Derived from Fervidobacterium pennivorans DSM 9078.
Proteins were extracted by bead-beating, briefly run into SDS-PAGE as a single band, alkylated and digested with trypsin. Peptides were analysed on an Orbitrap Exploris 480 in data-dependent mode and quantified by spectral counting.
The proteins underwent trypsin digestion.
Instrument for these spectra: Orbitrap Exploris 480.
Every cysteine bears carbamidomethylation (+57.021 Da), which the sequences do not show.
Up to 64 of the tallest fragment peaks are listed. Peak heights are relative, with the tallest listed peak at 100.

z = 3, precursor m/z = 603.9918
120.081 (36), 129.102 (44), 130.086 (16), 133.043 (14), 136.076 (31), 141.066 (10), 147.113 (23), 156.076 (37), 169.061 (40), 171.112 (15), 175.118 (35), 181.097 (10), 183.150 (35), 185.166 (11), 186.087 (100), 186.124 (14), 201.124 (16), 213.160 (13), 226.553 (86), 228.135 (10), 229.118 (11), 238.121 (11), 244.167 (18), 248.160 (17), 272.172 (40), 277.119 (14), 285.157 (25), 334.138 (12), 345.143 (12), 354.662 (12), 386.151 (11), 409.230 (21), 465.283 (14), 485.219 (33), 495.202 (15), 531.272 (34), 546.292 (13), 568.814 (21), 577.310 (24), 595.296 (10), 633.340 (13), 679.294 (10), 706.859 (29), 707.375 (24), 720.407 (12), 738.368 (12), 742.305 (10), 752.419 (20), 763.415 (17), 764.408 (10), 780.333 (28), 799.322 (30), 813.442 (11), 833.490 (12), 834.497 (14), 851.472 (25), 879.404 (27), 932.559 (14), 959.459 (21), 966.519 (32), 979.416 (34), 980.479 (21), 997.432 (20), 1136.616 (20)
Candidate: GQVLFEGIDVTNKHPR
Match confidence: 99%
Modified residues: none | Precursor error: +0.1 ppm | Measured neutral mass: 1808.954 Da | Order not shown by the fragments: G1-Q2, G7-I8, T11-K13
Labelled peaks: 186.087 b2; 169.061 b2-17; 272.172 y2; 120.081 imm(F); 175.118 y1; 966.519 y8; 706.859 y12^2+; 851.472 y7; 285.157 b3; 409.230 y3; 568.814 y10^2+; 752.419 y6; 1136.616 y10; 763.415 y13^2+; 633.340 y11^2+; 833.490 y7-18; 334.138 int FEG